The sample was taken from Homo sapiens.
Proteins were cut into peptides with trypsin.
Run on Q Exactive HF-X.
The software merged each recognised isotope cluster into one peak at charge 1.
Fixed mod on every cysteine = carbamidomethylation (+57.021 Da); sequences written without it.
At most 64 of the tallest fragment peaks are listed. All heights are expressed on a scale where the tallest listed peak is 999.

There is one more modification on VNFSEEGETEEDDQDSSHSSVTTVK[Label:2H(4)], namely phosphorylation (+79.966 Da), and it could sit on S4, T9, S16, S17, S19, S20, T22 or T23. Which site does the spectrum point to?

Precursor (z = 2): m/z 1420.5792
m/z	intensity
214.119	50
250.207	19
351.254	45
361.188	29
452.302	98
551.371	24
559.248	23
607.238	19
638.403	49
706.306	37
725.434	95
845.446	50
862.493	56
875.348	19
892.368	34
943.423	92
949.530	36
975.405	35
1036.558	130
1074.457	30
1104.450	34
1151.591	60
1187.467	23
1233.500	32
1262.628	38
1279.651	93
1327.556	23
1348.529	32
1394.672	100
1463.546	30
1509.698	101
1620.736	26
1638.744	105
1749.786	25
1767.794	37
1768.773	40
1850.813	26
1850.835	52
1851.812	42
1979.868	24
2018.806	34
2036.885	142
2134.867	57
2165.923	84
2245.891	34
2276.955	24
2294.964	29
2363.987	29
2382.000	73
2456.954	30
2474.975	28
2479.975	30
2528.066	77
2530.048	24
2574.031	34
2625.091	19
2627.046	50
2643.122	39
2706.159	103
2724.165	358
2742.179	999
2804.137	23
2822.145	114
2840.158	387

Agreement with b6 at 706.306, b8 at 892.368 and y19 at 2134.867 is found for T9 but not for S4. Take y10 at 1036.558, y14 at 1509.698 and y15 at 1638.744: this evidence fits T9 and not S16. When tested against y10 at 1036.558, y14 at 1509.698 and y15 at 1638.744, the placement at T9 holds and the placement at S17 does not. The modification resides on T9; written in full, VNFSEEGET[Phospho]EEDDQDSSHSSVTTVK[Label:2H(4)].

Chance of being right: 99%
Peak assignments: 214.119 = b2, 250.207 = y2, 351.254 = y3, 361.188 = b3, 452.302 = y4, 551.371 = y5, 559.248 = b5-H2O, 638.403 = y6, 706.306 = b6, 725.434 = y7, 862.493 = y8, 875.348 = b8-NH3, 892.368 = b8, 949.530 = y9, 975.405 = b9-H3PO4, 1036.558 = y10, 1104.450 = b10-H3PO4, 1151.591 = y11, 1233.500 = b11-H3PO4, 1262.628 = y12-NH3, 1279.651 = y12, 1348.529 = b12-H3PO4, 1394.672 = y13, 1463.546 = b13-H3PO4, 1509.698 = y14, 1620.736 = y15-H2O, 1638.744 = y15, 1749.786 = y16-H2O, 1767.794 = y16, 1850.813 = y17-H3PO4, 1851.812 = y17-H3PO4 isotope, 1979.868 = y18-H3PO4, 2036.885 = y19-H3PO4, 2134.867 = y19, 2165.923 = y20-H3PO4, 2245.891 = y20-H2O, 2294.964 = y21-H3PO4, 2382.000 = y22-H3PO4, 2479.975 = y22, 2627.046 = y23, 2643.122 = y24-H3PO4, 2840.158 = parent